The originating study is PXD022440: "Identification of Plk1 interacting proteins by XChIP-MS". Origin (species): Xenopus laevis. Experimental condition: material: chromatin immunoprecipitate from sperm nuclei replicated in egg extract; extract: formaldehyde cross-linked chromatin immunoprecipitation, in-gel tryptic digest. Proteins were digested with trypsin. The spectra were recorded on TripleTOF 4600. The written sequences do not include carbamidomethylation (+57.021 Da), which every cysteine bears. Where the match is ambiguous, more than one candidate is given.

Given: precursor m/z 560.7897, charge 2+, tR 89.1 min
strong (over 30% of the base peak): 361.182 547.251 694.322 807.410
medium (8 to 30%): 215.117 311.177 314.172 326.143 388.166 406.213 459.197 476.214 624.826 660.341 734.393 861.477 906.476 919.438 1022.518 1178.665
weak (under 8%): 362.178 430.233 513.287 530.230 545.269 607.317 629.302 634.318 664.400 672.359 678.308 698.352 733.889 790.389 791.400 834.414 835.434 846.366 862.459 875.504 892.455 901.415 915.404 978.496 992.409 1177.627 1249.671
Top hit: VDVLFADGER
Conf.: firm, 99%
PTMs: none | Calculated monoisotopic mass: 1119.5560 Da | Mass error: +7.9 ppm | Share of listed intensity explained: 45% | Cleavages seen: 5 of 9 | Precursor neutral mass: 1119.565 Da | Order taken from the database: V1-D2, D7-R10
Peaks accounted for: 314.172 = b3, 476.214 = y4, 530.230 = y5-NH3, 547.251 = y5, 694.322 = y6, 807.410 = y7, 906.476 = y8